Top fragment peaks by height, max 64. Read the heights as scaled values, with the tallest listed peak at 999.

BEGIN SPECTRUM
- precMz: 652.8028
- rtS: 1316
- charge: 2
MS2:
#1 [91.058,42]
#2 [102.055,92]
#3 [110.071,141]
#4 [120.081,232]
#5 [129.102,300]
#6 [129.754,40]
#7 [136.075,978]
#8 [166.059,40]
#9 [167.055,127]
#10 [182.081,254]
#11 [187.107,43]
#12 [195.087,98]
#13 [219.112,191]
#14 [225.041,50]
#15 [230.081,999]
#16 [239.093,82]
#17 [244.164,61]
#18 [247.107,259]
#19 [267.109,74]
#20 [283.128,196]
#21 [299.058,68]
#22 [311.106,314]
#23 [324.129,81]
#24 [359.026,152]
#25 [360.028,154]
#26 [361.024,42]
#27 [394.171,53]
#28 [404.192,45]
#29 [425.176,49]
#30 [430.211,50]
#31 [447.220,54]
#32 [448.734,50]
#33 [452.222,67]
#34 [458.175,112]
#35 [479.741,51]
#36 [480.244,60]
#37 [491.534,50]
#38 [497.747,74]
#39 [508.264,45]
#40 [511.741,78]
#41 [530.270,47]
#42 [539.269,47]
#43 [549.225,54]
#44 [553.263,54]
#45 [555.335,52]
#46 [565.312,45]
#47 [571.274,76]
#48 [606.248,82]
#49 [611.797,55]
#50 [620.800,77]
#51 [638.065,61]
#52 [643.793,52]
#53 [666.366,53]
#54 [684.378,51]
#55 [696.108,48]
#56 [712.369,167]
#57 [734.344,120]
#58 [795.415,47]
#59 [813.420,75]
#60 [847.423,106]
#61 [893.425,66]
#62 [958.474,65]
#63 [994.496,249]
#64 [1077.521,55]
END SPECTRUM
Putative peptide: YM[Oxidation]FLKGHETY (0.99)
Modified residues: oxidation on M2
Monoisotopic mass: 1303.5907 Da
Mass error: +0.3 ppm
Intensity explained: 53%
Observed mass: 1303.591 Da
Ions assigned:
y1	182.081
y2	283.128
y4	549.225
y5	606.248
y6	734.344
y7	847.423
y8	994.496
y8 2+	497.747
b2	311.106
b3	458.175
b7	893.425
b7 2+	447.220
b8 2+	511.741
y9-CH4SO	1077.521
b2-CH4SO	247.107
b3-CH4SO	394.171
b8-CH4SO	958.474
p-CH4SO 2+	620.800
p-H2O 2+	643.793
internal GH	195.087
internal HE	267.109
internal GHE	324.129
internal GHET	425.176
internal KGHE	452.222
imm E	102.055
imm H	110.071
imm F	120.081
imm Y	136.075

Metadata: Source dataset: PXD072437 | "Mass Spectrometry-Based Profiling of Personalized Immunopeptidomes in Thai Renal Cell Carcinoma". The sample is from Homo sapiens. Recorded for this sample: material: kidney tumour tissue; clinical group: renal cell carcinoma; extract: HLA class I immunopeptides (W6/32 immunoprecipitation); fraction: 3. Enzyme: none (no digestion step). Acquisition was done on Q Exactive HF.